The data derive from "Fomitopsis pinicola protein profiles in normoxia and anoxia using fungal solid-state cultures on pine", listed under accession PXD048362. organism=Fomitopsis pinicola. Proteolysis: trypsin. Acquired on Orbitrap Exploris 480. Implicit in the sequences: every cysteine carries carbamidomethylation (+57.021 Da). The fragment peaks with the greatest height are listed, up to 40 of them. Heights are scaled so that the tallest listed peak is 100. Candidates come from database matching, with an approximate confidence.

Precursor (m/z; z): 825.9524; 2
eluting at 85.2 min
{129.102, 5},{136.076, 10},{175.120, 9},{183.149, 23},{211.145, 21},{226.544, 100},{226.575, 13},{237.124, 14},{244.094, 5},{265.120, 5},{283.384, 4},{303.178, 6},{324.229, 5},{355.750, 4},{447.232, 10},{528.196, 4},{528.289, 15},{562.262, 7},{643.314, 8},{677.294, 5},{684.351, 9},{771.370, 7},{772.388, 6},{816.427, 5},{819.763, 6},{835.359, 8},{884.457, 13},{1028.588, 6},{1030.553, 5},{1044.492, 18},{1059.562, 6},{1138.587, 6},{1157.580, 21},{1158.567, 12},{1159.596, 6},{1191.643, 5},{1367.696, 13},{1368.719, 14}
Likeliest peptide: LGIPILCLQDGPAGAR
Certainty: near certain, 99%
PTMs: only the fixed ones | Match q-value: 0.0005 | Protein match: Probable beta-glucosidase G (FOMPIDRAFT_281621, S8F7W2)
Explained peaks: y1 175.120; y3 303.178; y6 528.289; y7 643.314; y8 771.370; y9 884.457; y10 1044.492; y11 1157.580; y13 1367.696; y13++ 684.351; IPI internal 324.229